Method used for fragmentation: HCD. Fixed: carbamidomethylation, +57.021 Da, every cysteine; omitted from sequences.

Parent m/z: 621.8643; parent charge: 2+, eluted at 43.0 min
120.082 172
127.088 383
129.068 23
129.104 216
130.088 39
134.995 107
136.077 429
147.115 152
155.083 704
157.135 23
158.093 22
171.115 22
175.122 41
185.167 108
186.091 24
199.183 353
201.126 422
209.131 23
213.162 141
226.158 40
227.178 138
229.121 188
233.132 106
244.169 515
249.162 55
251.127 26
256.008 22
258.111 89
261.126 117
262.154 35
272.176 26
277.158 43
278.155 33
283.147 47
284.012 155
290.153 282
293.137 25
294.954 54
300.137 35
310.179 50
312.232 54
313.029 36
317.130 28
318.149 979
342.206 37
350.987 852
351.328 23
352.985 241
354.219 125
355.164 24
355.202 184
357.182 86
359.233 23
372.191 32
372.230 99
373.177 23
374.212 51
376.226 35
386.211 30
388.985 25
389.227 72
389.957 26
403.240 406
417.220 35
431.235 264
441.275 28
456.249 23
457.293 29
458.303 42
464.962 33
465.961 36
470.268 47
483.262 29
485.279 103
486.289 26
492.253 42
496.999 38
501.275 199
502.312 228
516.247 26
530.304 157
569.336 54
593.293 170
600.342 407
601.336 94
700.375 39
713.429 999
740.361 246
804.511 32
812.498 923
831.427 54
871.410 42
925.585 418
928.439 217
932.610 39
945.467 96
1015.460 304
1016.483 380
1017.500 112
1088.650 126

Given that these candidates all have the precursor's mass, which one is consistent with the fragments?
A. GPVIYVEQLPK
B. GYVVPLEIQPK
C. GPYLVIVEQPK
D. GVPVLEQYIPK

C. Counting the matched b and y ions gives 6 for A, 3 for B, 13 for C and 2 for D.

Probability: 99%
Fragment assignments:
127.088,a2
129.104,y1-H2O
130.088,y1-NH3
136.077,immonium Y
147.115,y1
155.083,b2
185.167,LV-CO internal
201.126,VE-CO internal
213.162,LV internal
226.158,y2-H2O
229.121,VE internal
233.132,PY-CO internal
244.169,y2
249.162,YL-CO internal
258.111,EQ internal
261.126,PY internal
277.158,YL internal
290.153,a3
300.137,b3-H2O
312.232,VIV internal
318.149,b3
342.206,IVE internal
354.219,y3-H2O
355.164,EQP internal
355.202,y3-NH3
357.182,VEQ internal
372.230,y3
374.212,PYL internal
376.226,YLV internal
403.240,a4
431.235,b4
441.275,VIVE internal
470.268,IVEQ internal
483.262,y4-H2O
501.275,y4
502.312,a5
530.304,b5
600.342,y5
713.429,y6
812.498,y7
925.585,y8
1088.650,y9